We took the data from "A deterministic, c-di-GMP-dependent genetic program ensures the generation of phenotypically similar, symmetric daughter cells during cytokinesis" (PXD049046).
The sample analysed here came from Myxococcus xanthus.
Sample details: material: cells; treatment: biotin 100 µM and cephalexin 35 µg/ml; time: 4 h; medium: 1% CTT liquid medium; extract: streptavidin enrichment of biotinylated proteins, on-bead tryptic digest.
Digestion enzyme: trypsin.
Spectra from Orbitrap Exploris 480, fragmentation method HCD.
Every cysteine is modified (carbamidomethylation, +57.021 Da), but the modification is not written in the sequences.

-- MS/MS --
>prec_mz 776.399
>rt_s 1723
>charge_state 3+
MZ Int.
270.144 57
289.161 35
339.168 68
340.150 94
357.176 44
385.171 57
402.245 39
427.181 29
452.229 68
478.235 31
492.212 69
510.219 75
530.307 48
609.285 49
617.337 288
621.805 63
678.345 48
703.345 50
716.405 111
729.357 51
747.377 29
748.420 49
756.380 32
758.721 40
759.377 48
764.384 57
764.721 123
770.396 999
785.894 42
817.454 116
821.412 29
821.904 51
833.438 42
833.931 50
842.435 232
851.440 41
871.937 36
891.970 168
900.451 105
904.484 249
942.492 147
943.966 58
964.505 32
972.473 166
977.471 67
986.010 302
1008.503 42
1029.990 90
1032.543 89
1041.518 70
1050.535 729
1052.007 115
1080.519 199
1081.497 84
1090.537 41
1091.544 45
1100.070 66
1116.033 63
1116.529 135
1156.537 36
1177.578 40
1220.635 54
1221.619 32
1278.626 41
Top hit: unassigned
Precursor neutral mass: 2326.175 Da